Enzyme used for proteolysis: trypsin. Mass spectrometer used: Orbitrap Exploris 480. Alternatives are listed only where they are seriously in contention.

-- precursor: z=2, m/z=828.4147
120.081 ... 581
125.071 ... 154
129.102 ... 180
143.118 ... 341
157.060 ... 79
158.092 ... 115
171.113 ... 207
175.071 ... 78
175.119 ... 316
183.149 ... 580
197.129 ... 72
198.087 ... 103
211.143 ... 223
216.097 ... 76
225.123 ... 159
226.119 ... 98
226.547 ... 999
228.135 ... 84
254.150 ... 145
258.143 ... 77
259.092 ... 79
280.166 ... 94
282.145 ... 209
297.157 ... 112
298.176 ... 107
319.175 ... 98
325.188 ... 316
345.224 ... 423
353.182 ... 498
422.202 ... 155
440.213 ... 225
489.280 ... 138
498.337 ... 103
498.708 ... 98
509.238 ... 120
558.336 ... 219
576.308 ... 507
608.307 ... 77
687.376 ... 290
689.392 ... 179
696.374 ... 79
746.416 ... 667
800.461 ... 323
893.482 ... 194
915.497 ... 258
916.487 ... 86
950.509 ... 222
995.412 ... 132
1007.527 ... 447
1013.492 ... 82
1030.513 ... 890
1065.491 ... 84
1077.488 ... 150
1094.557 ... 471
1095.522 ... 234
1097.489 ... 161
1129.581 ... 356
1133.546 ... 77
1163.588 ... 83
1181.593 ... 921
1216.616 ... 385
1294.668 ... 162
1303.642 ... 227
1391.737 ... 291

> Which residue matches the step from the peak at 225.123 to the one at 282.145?
The separation is 57.022, consistent with glycine (G) at residue mass 57.021.

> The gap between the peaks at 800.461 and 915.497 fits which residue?
The residue mass of aspartate (D) is 115.027, which matches the gap of 115.036.

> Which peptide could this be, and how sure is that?
  (pyro)-QLGASSVDDLENVGLR [99%]

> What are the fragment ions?
y9 = 1030.513; b4 = 353.182; y3 = 345.224; y11 = 1216.616; y10 = 1129.581; y7 = 800.461; y1 = 175.119; a4 = 325.188; y6 = 687.376; y8 = 915.497; y12 = 1303.642; b5 = 440.213; y5 = 558.336; b3 = 282.145; b2 = 225.123; b5-H2O = 422.202; a3 = 254.150; b6-H2O = 509.238; y1-NH3 = 158.092; internal GAS-H2O = 198.087; y9-NH3 = 1013.492; b7-H2O = 608.307; internal GAS = 216.097; a2 = 197.129

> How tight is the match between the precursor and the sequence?
Theoretical m/z = 828.4154, thus error = -0.8 ppm.

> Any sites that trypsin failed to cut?
Missed sites: 0.

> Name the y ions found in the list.
y1, y3, y5, y6, y7, y8, y9, y10, y11 and y12.